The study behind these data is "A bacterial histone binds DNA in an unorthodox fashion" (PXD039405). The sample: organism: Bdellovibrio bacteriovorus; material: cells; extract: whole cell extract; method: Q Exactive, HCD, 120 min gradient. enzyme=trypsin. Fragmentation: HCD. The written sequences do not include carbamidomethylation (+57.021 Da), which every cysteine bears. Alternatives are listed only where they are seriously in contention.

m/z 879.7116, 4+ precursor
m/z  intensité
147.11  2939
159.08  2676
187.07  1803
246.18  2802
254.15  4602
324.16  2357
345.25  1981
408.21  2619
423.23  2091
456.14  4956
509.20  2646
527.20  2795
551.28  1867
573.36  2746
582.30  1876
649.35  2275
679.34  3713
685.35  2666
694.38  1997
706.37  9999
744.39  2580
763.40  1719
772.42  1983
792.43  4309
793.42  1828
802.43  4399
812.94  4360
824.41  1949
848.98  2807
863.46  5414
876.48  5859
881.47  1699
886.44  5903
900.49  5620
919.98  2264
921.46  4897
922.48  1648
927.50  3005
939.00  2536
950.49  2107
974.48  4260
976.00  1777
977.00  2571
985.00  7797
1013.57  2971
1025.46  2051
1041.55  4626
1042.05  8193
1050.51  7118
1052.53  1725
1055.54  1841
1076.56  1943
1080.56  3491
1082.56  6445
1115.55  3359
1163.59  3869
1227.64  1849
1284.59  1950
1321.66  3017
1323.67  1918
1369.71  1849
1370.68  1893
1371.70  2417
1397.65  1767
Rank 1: ASLPPEVQQIEEILDQTVRPGLQGDGGDLDVVK
How sure: very strong, 99%
Mods: none
Molecular formula: C152H251N41O54
Error: +0.5 ppm
Explained intensity: 39%
Protein's organism: Bdellovibrio bacteriovorus
Measured neutral mass: 3514.817 Da
Residues the ladder does not order: A1-S2, L3-V7, I10-E12, D15-Q16, P20-Q23, G24-D25, G26-D28, L29-D30
Peak identities: y1 = 147.11, y2 = 246.18, y3 = 345.25, y5 = 573.36, y8 = 802.43, y10 = 974.48, y14 = 1369.71, y14^2 = 685.35, y15^2 = 763.40, y16^2 = 812.94, y17^2 = 863.46, y19^2 = 985.00, y20^2 = 1041.55, b2 = 159.08, b7 = 694.38, b9 = 950.49, b12 = 1321.66, y19-18^2 = 976.00, b3-18 = 254.15, internal-PPE = 324.16, internal-PPEV = 423.23, internal-PPEVQ = 551.28, internal-PPEVQQ = 679.34, y20^2+i = 1042.05